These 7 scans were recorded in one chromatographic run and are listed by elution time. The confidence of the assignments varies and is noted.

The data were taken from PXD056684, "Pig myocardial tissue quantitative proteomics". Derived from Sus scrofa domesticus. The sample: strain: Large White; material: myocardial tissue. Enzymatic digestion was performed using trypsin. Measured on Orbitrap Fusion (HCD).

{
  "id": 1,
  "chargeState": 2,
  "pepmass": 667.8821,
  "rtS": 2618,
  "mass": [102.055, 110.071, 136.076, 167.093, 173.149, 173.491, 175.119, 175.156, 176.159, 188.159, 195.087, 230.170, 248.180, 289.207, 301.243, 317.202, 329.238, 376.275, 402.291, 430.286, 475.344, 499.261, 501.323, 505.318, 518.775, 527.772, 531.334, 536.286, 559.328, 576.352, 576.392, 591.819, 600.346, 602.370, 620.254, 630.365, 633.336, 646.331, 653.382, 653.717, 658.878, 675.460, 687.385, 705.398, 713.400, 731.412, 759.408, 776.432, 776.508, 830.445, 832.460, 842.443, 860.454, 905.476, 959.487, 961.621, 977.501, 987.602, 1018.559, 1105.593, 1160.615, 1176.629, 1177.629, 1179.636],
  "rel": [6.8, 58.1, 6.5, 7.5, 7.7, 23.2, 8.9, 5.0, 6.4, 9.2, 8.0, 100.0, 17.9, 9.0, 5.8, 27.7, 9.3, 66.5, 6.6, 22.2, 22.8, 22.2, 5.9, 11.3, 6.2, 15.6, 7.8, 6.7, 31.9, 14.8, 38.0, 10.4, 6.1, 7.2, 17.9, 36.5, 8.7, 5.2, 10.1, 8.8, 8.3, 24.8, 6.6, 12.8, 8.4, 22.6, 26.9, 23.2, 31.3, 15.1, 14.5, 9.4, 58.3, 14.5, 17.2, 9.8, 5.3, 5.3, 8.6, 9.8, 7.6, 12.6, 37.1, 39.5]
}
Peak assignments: y1 +K(+229.16) 376.28, y2 +E 505.32, y3 +A 576.35, y4 +Q(+0.98) 705.40, y5 +A 776.43, y6 +E 905.48, y7 +L 1018.56, b1 +(+229.16)-S 317.20, b2 +L 430.29, b3 +E 559.33, b4 +A 630.37, b5 +Q(+0.98) 759.41, b6 +A 830.45, b7 +E 959.49, y4-18 687.39, a1 289.21, a2 402.29, a3 531.33, a4 602.37, a5 731.41, prec-18^2 658.88, E immonium 102.06, whole tag 230.17
Matches:
1) (+229.16)-SLEAQ(+0.98)AEK(+229.16)	high, 99%
Elemental formula: C52[13C]8H101N11[15N]2O20
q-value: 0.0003
Observed mass: 1333.750 Da

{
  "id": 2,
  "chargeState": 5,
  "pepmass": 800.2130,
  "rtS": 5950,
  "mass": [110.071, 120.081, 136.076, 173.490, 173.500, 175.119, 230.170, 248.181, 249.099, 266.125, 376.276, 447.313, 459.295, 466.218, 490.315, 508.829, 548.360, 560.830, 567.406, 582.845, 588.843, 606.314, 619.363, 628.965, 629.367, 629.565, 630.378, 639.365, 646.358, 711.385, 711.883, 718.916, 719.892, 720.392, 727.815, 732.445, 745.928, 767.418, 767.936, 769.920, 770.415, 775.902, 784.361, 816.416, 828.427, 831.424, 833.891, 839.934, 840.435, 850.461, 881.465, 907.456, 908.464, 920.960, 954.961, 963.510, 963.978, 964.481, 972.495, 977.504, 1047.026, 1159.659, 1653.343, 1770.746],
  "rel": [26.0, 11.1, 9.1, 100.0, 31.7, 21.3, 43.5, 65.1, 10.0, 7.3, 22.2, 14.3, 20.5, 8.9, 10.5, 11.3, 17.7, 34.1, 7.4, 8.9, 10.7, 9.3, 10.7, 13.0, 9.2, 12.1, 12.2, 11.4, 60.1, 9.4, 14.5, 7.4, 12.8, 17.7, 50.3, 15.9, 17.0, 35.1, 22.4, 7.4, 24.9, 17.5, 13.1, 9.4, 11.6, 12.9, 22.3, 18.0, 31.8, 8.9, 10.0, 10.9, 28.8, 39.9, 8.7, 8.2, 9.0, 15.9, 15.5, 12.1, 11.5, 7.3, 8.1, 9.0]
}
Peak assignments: y1 +R 175.12, y8^2 560.83, y10^2 +WD 711.39, y11^2 +E 775.90, y12^2 +Q 839.93, y13^2 +H 908.46, y14^2 +Q 972.50, b4^2 459.30, b5^2 +V 508.83, b6^2 +C(+57.02) 588.84, b7^2 +D 646.36, b8^2 +F 719.89, b9^2 +T 770.42, b12^2 +N(+0.98)GE 920.96, b13^2 +L 977.50, y12-17^2 831.42, y14-17^2 963.98, b6-17 1159.66, H immonium 110.07, F immonium 120.08, whole tag 230.17, y10^2 isotope 711.88, b8^2 isotope 720.39, y12^2 isotope 840.44, y14-17^2 isotope 964.48
Matches:
1) (+229.16)-K(+229.16)TQTVC(+57.02)DFTN(+0.98)GELVQHQEWDGK(+229.16)ESTITR selected as M+1	fairly high, 90%
Elemental formula: C164[13C]12H278N43[15N]3O57S
Observed mass: 3996.029 Da (M+1 peak)

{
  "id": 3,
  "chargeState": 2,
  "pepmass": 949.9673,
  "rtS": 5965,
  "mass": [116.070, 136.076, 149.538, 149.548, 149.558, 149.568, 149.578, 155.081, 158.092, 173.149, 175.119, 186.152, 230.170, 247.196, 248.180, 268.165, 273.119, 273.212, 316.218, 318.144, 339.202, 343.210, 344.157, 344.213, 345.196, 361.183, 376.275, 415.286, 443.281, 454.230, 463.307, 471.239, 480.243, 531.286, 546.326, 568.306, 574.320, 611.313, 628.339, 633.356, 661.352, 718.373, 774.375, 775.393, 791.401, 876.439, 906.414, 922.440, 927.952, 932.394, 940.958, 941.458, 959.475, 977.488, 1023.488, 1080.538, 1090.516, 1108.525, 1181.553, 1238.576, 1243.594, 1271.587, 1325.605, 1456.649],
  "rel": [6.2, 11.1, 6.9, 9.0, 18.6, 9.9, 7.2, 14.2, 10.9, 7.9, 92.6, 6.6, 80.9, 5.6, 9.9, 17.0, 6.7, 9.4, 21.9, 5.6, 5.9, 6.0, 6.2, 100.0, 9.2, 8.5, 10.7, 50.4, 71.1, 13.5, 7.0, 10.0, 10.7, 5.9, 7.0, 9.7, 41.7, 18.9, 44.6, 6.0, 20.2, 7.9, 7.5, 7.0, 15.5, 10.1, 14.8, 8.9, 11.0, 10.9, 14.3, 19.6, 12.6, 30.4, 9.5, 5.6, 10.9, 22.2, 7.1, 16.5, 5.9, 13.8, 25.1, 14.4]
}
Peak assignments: y1 +R 175.12, y3 +AD 361.18, y5 +GI 531.29, y6 +P 628.34, y7 +Y 791.40, y8 +M 922.44, y9 +T 1023.49, y11 +GT 1181.55, y12 +G 1238.58, y13 +S 1325.61, y14 +M 1456.65, b1 +(+229.16)-N 344.21, b2 +V 443.28, b3 +M 574.32, b4 +S 661.35, b5 +G 718.37, b6 +G 775.39, b7 +T 876.44, b8 +T 977.49, b9 +M 1108.53, b10 +Y 1271.59, y1-17 158.09, y2-17 273.12, y3-17 344.16, y6-17 611.31, y7-17 774.38, b8-18 959.48, b9-18 1090.52, a1 316.22, a2 415.29, a3 546.33, a4 633.36, a9 1080.54, a10 1243.59, prec-18^2 940.96, prec-17^2 941.46, internal PG 155.08, internal PGI 268.17, internal VMS 318.14, internal PGIA 339.20, internal PGIAD 454.23, Y immonium 136.08, whole tag 230.17
Matches:
1) (+229.16)-NVMSGGTTMYPGIADR	high, 99%
Elemental formula: C77[13C]4H132N21[15N]O26S2
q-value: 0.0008
Observed mass: 1897.920 Da

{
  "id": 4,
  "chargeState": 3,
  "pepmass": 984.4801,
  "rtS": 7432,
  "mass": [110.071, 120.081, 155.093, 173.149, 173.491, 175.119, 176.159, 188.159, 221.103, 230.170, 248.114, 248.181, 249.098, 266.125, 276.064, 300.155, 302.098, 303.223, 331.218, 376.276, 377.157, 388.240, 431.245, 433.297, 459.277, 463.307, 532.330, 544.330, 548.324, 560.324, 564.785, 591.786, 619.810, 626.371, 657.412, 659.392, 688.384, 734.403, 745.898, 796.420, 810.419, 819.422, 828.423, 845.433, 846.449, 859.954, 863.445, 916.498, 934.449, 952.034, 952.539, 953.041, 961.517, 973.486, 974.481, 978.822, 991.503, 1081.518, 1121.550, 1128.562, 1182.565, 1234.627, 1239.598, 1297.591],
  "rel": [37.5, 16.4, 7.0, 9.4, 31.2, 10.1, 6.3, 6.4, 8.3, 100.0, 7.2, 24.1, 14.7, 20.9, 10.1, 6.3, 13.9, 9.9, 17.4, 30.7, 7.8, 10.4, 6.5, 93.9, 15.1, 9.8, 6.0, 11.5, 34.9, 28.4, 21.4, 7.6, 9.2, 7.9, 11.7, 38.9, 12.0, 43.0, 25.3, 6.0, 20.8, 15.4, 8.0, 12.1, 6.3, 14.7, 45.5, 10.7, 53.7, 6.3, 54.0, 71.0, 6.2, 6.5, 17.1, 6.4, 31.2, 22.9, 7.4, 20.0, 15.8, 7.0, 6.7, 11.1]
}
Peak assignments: y1 +K(+229.16) 376.28, y2 +G 433.30, y3 +D 548.32, y4 +W 734.40, y5 +E 863.45, y6 +Q 991.50, y7 +H 1128.56, y7^2 564.79, b1 +(+229.16)-T 331.22, b2 +Q 459.28, b3 +T 560.32, b4 +V 659.39, b5 +C(+57.02) 819.42, b6 +D 934.45, b7 +F 1081.52, b8 +T 1182.57, b9 +N(+0.98) 1297.59, y5-18 845.43, y6-18 973.49, y6-17 974.48, y8-17 1239.60, y8-18^2 619.81, a1 303.22, a3 532.33, internal QH 266.13, internal C(+57.02)D 276.06, internal GEL 300.16, internal N(+0.98)GE 302.10, H immonium 110.07, F immonium 120.08, whole tag 230.17
Matches:
1) (+229.16)-TQTVC(+57.02)DFTN(+0.98)GELVQHQEWDGK(+229.16)	fairly high, 95%
Elemental formula: C122[13C]8H197N31[15N]2O43S
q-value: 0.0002
Observed mass: 2950.418 Da

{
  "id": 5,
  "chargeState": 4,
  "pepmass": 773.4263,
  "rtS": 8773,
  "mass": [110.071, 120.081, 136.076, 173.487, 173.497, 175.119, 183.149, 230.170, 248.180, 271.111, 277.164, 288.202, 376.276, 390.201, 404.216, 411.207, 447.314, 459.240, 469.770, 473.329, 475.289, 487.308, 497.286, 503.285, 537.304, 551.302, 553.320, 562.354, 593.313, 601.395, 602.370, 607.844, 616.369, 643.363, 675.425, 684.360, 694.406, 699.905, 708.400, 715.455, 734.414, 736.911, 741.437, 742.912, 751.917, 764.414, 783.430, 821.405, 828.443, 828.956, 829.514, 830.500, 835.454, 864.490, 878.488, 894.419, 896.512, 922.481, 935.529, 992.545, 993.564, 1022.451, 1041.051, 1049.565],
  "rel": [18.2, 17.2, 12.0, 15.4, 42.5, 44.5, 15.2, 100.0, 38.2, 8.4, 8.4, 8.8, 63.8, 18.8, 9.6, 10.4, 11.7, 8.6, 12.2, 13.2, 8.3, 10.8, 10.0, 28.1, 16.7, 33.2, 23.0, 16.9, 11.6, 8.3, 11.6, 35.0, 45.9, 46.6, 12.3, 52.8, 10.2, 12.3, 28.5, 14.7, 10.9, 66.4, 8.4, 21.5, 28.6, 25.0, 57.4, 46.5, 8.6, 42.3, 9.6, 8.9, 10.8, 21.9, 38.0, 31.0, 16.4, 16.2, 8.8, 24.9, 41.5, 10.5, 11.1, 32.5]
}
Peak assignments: y1 +R 175.12, y2 +L 288.20, y4 +HQ 553.32, y4^2 277.16, y5 +M 684.36, y6 +V 783.43, y7 +L 896.51, y8 +P 993.56, y8^2 497.29, b1 +(+229.16)-C(+57.02) 390.20, b2 +I 503.29, b3 +I 616.37, b5 +PN(+0.98) 828.44, b8^2 +ETK(+229.16) 708.40, b9^2 +S 751.92, b11^2 +PG 828.96, b12^2 +V 878.49, b14^2 +ID 992.55, b15^2 +N 1049.57, b9-18^2 742.91, b15-17^2 1041.05, a2 475.29, H immonium 110.07, whole tag 230.17
Matches:
1) (+229.16)-C(+57.02)IIPN(+0.98)ETK(+229.16)SPGVIDNPLVMHQLR	fairly high, 95%
Elemental formula: C130[13C]8H230N34[15N]2O39S2
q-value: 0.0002
Observed mass: 3089.676 Da

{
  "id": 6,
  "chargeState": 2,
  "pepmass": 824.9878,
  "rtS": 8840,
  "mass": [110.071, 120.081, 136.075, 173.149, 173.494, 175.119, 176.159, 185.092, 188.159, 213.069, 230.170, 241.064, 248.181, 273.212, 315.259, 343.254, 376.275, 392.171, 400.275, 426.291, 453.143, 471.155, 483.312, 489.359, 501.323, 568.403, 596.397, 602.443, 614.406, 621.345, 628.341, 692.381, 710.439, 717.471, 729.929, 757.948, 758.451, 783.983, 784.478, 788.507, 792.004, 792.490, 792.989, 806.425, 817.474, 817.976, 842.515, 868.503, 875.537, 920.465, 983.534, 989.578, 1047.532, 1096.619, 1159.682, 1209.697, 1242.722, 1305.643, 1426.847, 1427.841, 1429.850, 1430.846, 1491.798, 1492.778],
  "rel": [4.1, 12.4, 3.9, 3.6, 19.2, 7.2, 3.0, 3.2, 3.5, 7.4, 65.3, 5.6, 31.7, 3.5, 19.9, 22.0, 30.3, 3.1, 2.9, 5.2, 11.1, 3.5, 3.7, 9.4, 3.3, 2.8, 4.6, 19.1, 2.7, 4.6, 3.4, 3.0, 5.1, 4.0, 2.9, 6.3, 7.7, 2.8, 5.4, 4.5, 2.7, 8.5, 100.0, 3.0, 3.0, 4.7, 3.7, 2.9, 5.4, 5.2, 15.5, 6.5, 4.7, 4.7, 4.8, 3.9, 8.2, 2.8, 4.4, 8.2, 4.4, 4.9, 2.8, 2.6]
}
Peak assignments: y1 +K(+229.16) 376.28, y2 +L 489.36, y3 +L 602.44, y4 +D 717.47, y5 +A 788.51, y6 +S 875.54, y7 +N 989.58, y9 +GL 1159.68, b1 +(+229.16)-L 343.25, b8 1047.53, y10-64 1242.72, b2-64 426.29, b3-64 483.31, b4-64 596.40, b5-64 710.44, b7-64 868.50, b8-64 983.53, b9-64 1096.62, b10-64 1209.70, a1 315.26, prec-64^2 792.99, whole tag 230.17
Matches:
1) (+229.16)-LM(+15.99)GLNSADLLK(+229.16)	high, 99%
Elemental formula: C67[13C]8H131N15[15N]2O21S
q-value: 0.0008
Observed mass: 1647.961 Da

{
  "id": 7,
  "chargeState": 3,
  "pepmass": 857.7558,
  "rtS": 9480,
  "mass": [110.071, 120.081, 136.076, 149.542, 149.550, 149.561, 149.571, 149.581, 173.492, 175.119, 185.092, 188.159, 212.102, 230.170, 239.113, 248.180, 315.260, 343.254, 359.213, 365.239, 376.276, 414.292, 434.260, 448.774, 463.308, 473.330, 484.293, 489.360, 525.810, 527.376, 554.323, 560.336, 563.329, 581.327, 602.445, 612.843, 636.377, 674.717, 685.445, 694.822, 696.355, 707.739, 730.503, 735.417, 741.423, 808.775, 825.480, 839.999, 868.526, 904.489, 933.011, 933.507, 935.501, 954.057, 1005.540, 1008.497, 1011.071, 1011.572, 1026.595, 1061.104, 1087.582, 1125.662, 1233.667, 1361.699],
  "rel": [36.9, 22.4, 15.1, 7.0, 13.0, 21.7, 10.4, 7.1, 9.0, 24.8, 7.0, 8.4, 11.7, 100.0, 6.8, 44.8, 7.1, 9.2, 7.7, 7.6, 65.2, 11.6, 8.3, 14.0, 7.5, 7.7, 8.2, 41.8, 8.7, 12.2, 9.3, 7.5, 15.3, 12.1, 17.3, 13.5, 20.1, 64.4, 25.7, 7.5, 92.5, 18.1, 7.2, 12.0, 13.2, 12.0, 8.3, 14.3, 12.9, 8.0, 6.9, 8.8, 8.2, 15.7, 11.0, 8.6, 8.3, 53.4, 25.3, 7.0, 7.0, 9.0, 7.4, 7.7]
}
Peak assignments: y1 +R 175.12, b2 +(+229.16)-GF 434.26, b3 +F 581.33, b4 +D 696.36, b7 +PNT 1008.50, b10^2 +HEN 694.82, y6-64 741.42, y7-64 904.49, y8-64 1005.54, y11-64 1361.70, H immonium 110.07, F immonium 120.08, Y immonium 136.08, whole tag 230.17
Matches:
1) (+229.16)-GFFDPNTHENLTYM(+15.99)QLLER selected as M+1	low, 50%
Observed mass: 2570.246 Da (M+1 peak)